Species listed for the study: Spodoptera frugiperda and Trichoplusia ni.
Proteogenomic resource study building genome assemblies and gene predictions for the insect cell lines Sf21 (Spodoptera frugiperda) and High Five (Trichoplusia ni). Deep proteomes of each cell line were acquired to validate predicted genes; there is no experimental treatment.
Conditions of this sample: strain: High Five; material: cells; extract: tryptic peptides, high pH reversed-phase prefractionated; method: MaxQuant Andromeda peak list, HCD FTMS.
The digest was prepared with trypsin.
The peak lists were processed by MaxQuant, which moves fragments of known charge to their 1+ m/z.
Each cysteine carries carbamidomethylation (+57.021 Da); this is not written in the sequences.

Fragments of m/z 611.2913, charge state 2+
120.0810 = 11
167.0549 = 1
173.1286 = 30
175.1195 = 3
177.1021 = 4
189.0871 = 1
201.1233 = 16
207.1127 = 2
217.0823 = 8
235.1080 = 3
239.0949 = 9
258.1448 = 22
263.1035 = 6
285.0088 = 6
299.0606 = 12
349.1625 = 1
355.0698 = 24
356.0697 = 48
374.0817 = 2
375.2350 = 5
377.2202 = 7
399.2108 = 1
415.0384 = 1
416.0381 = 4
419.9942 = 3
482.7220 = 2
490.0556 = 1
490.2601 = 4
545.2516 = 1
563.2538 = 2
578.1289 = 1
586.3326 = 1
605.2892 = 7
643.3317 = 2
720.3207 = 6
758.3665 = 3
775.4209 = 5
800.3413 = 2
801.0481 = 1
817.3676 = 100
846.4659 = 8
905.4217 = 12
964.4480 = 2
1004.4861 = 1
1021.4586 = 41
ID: SLGFPDDDSIR
Estimated confidence: firm, 99%
Share of listed intensity explained: 58%
Bonds covered: 8 of 10
Protein: Antichymotrypsin-2-like isoform X1 (LOC113492637, A0A7E5VCJ0)
Organism: Trichoplusia ni
Neutral mass: 1220.568 Da
Stretches of unproven order: S1-L2, S9-I10
What each peak is: imm. F (120.0810) | a2 (173.1286) | y1 (175.1195) | b2 (201.1233) | b3 (258.1448) | y3 (375.2350) | y8^2 (482.7220) | y4 (490.2601) | y5 (605.2892) | y6 (720.3207) | y7-17 (800.3413) | y7 (817.3676) | y9 (1021.4586)